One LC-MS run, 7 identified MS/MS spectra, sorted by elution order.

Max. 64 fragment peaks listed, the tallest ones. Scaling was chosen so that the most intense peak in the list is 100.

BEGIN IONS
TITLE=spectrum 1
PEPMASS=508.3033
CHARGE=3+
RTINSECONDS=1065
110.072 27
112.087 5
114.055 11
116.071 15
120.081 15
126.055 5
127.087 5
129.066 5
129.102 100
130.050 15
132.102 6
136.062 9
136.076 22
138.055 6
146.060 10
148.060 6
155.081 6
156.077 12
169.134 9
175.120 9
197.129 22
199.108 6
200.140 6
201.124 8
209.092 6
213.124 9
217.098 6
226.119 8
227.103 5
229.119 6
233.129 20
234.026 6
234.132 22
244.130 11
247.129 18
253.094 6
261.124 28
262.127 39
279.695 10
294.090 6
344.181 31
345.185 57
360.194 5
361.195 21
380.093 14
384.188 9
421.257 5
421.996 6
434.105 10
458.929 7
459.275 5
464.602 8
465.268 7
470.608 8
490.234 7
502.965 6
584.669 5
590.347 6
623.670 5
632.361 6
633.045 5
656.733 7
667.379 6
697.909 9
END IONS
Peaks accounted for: y1 (132.102), y2 (247.129), y3 (384.188), y6 (667.379), y12++ (697.909), b2 (244.130), y2-H2O (229.119), b2-H2O (226.119), b2-NH3 (227.103), b2-NH3++ (114.055), imm(H) (110.072)
Leading candidate: KDKIKDKGIIHDL, probability 0.90
Theoretical neutral mass: 1521.8879 Da | Mass error: +0.1 ppm | Intensity explained: 14% | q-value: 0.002

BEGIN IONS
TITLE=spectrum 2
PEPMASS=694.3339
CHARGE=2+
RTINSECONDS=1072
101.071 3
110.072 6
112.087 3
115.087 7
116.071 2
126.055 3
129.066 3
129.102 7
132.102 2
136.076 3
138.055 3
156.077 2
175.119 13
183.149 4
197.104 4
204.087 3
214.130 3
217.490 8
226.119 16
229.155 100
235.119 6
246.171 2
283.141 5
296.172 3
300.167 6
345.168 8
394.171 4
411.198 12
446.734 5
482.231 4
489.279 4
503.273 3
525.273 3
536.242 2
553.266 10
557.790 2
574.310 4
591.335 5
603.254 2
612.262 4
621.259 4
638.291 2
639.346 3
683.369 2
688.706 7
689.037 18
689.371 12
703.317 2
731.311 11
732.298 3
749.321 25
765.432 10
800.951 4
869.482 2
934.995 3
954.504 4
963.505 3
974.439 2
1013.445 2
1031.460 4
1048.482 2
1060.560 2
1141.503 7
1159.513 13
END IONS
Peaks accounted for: y1 (132.102), y2 (229.155), y6 (639.346), b2 (235.119), b5 (621.259), b6 (749.321), b8 (974.439), b9 (1031.460), b10 (1159.513), b3-H2O (345.168), b5-H2O (603.254), b6-H2O (731.311), b6-NH3 (732.298), b9-H2O (1013.445), b10-H2O (1141.503), internal PQ (226.119), internal PQG (283.141), internal QPQG (411.198), internal PQEEQ (612.262), imm(Q) (101.071), imm(H) (110.072)
Leading candidate: HPQEEQPQGQPI, probability 0.99
Theoretical neutral mass: 1386.6528 Da | Mass error: +0.3 ppm | Intensity explained: 54% | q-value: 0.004

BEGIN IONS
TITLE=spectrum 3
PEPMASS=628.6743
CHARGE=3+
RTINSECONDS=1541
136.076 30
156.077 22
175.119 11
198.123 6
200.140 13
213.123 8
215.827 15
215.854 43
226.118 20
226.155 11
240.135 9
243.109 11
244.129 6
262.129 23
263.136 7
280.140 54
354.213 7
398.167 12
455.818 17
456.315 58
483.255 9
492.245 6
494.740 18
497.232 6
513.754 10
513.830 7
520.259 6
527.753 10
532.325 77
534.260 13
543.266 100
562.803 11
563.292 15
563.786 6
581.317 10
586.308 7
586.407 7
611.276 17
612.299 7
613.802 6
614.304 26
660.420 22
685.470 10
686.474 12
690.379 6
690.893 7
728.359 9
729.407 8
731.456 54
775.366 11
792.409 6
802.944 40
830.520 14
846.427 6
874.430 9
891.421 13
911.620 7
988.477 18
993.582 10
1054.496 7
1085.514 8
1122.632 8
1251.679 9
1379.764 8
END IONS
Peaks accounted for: y4 (532.325), y5 (660.420), y6 (731.456), y7 (830.520), y8 (993.582), y9 (1122.632), y10 (1251.679), y11 (1379.764), y11++ (690.379), y13++ (802.944), y14+++ (581.317), b3 (280.140), b8 (891.421), b9 (1054.496), b9++ (527.753), b3-H2O (262.129), internal PQK (354.213), internal PQKE (483.255), internal PQKEE (612.299), internal PQKEEY (775.366), imm(Y) (136.076)
Leading candidate: AAHPQKEEYVAKPLRF, probability 0.99
Theoretical neutral mass: 1883.0054 Da | Mass error: -2.3 ppm | Intensity explained: 41% | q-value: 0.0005

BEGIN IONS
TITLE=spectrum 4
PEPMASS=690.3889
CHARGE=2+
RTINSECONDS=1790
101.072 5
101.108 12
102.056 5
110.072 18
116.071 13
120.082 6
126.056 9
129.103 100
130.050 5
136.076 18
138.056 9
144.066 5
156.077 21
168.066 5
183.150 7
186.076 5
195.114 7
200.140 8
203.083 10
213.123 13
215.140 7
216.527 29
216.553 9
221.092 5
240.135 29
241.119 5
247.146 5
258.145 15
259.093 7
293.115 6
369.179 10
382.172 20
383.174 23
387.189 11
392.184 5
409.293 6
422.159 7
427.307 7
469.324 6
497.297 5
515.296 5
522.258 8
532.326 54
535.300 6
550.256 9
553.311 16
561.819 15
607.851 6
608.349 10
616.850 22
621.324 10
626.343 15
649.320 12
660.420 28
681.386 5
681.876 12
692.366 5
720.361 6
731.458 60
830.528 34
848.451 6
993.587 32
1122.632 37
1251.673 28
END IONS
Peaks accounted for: y4 (532.326), y5 (660.420), y6 (731.458), y7 (830.528), y8 (993.587), y8++ (497.297), y9 (1122.632), y9++ (561.819), y10 (1251.673), y10++ (626.343), b2 (258.145), b3 (387.189), b4 (550.256), b5 (649.320), b6 (720.361), b7 (848.451), b10++ (607.851), y4-NH3 (515.296), y9-NH3++ (553.311), b2-H2O (240.135), b2-NH3 (241.119), b3-H2O (369.179), a1 (101.108), a4 (522.258), a5 (621.324), a6 (692.366), precursor-H2O++ (681.386), precursor-NH3++ (681.876), internal AK (200.140), internal EE (259.093), internal EY (293.115), internal EYV (392.184), internal EEY (422.159), imm(E) (102.056), imm(F) (120.082), imm(Y) (136.076)
Leading candidate: KEEYVAKPLRF, probability 0.99
Theoretical neutral mass: 1378.7609 Da | Mass error: +1.7 ppm | Intensity explained: 59% | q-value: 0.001

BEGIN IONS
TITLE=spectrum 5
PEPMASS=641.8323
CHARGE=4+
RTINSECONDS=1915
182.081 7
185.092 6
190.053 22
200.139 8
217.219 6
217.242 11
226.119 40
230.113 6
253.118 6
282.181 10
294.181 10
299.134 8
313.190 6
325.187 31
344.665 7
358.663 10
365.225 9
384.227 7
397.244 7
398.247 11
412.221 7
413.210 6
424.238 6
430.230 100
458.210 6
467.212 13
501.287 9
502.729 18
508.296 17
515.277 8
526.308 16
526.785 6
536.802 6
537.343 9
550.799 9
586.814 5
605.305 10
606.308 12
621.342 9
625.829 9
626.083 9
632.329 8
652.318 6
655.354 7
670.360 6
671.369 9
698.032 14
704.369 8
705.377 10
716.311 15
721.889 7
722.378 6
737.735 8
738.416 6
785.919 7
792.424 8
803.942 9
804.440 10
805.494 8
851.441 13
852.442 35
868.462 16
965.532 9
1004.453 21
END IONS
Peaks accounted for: y2 (294.181), y7 (805.494), y13++ (738.416), y14++ (803.942), y15++ (868.462), y20+++ (792.424), b1 (190.053), b5 (716.311), b5++ (358.663), b5-CH4SO (652.318), precursor-CH4SO++++ (625.829), precursor-CH4SO++++ M+1 (626.083), y14++ M+1 (804.440)
Leading candidate: (+42.01)-M(+15.99)FKNHLEMIGRNETPSKKAKF, probability 0.90
Theoretical neutral mass: 2563.3039 Da | Mass error: -1.5 ppm | Intensity explained: 18% | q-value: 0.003

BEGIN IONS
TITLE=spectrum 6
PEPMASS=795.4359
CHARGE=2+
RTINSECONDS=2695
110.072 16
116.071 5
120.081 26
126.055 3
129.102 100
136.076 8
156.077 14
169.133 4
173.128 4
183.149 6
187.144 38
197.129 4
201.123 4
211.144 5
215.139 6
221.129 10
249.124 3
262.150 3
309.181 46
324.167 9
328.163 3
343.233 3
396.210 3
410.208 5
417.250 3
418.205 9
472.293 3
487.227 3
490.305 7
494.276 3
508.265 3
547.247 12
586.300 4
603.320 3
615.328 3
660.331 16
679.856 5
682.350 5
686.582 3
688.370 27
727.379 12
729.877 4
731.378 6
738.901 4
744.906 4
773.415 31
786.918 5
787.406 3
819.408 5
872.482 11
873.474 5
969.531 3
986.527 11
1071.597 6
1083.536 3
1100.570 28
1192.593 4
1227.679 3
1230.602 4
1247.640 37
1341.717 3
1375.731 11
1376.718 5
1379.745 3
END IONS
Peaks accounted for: y3 (418.205), y4 (547.247), y5 (660.331), y6 (773.415), y7 (872.482), y8 (986.527), y9 (1100.570), y10 (1247.640), y11 (1375.731), y11++ (688.370), y12++ (744.906), b2 (215.139), b3 (343.233), b4 (490.305), y9-NH3 (1083.536), y10-NH3 (1230.602), y11-NH3++ (679.856), b2-H2O (197.129), b4-H2O (472.293), a2 (187.144), precursor-NH3++ (786.918), internal NNV (328.163), imm(F) (120.081)
Leading candidate: TIKFNNVIIERDQ, probability 0.99
Theoretical neutral mass: 1588.8573 Da | Mass error: -0.0 ppm | Intensity explained: 47% | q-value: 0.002

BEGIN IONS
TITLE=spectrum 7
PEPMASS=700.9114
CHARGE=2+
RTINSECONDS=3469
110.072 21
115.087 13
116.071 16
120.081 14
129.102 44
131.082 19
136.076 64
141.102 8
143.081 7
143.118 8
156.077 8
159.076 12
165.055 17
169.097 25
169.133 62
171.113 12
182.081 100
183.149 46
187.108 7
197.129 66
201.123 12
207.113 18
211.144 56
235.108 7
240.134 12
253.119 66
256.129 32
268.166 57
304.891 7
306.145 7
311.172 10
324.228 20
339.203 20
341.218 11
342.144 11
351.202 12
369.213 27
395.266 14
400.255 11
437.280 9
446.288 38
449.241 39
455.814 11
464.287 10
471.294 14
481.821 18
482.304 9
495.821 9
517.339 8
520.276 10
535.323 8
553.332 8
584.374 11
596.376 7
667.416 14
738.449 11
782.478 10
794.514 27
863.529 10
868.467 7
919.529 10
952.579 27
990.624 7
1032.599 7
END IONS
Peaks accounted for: y1 (182.081), y2 (253.119), y4 (449.241), y5 (520.276), y9 (919.529), y10 (1032.599), b2 (159.076), b3 (256.129), b4 (369.213), b5 (482.304), b6 (553.332), b7++ (341.218), b8 (782.478), b10 (952.579), y2-H2O (235.108), b4-H2O (351.202), b5-H2O (464.287), b6-H2O (535.323), b9-H2O (863.529), a2 (131.082), internal VAP (268.166), internal PLI (324.228), internal APVA (339.203), internal APLI (395.266), internal AKTV (400.255), imm(Y) (136.076)
Leading candidate: SAPLIAKTVAPVAY, probability 0.99
Theoretical neutral mass: 1399.8075 Da | Mass error: +0.5 ppm | Intensity explained: 47% | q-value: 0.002

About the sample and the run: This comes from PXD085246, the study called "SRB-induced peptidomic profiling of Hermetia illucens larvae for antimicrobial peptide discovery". Biological source: Hermetia illucens. The study looks for antimicrobial peptides that black soldier fly larvae make when challenged with the sulfate-reducing bacterium Desulfovibrio vulgaris. Fifth-instar larvae injected with D. vulgaris were compared with untreated control larvae by peptidomics, and upregulated peptides were screened as antimicrobial candidates. Whole larvae collected 24 h after injection were ground in liquid nitrogen and lysed in 8 M urea with protease inhibitor, sonicated and centrifuged; peptides were collected by ultrafiltration and analysed by EASY-nLC 1200 nanoLC-MS/MS on a Q Exactive HF-X. Experimental condition: material: whole larvae; time: fifth-instar larvae, 24 h after challenge; treatment: untreated control; extract: 8 M urea lysate, ultrafiltration filtrate (peptides). No protease step here; the peptides were measured undigested. The instrument in this experiment was Q Exactive HF-X; ions were fragmented by HCD.